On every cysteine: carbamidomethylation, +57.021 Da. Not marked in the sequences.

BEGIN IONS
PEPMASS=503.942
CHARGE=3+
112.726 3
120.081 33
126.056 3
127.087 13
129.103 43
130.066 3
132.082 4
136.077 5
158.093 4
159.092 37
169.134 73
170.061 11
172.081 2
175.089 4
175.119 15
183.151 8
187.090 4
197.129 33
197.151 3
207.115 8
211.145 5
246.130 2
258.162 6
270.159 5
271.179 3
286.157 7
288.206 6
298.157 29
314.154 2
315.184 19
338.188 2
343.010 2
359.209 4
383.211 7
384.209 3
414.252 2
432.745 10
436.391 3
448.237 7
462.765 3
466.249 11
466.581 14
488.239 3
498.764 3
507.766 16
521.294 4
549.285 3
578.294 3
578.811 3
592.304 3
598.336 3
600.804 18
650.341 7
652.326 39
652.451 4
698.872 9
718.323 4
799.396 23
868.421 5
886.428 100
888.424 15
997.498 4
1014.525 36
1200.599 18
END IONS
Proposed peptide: IPVWKSFFGCLR - 99%
Mods: only the fixed ones; Molecular formula: C73H108N18O15S; Theoretical neutral mass: 1508.7962 Da; Matched intensity: 73%; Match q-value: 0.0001; Source protein: Laminin subunit alpha-3 (LAMA3, Q16787); Species: Homo sapiens; Neutral mass: 1508.804 Da
Fragment annotation: 120.081 Imm-F; 158.093 y(1)-NH3; 159.092 Imm-W; 169.134 PV-CO internal; 175.119 y(1); 183.151 a(2); 197.129 PV internal; 211.145 b(2); 258.162 VW-CO internal; 271.179 y(2)-NH3; 286.157 VW internal; 288.206 y(2); 315.184 WK internal; 383.211 PVW internal; 414.252 VWK internal; 448.237 y(3); 466.249 y(11)+++; 466.581 y(11)+++ iso1; 498.764 y(8)-H2O++; 507.766 y(8)++; 549.285 WKSF internal; 598.336 PVWKS internal; 600.804 y(9)++; 650.341 y(10)++; 652.326 y(5); 698.872 y(11)++; 799.396 y(6); 868.421 y(7)-H2O; 886.428 y(7); 997.498 y(8)-NH3; 1014.525 y(8); 1200.599 y(9)

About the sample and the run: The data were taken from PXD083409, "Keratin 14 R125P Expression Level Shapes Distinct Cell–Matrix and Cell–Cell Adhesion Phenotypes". Sample source (organism): Homo sapiens. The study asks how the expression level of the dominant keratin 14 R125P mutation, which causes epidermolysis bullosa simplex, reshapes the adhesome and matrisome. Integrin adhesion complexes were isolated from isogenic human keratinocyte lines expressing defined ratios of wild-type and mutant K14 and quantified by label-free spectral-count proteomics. Sample conditions: material: integrin adhesion complexes from keratinocytes; time: 72 h culture; extract: DTBP-crosslinked integrin adhesion complex isolation, in-gel trypsin digestion. Cleaved with trypsin. Instrument used: Q Exactive HF.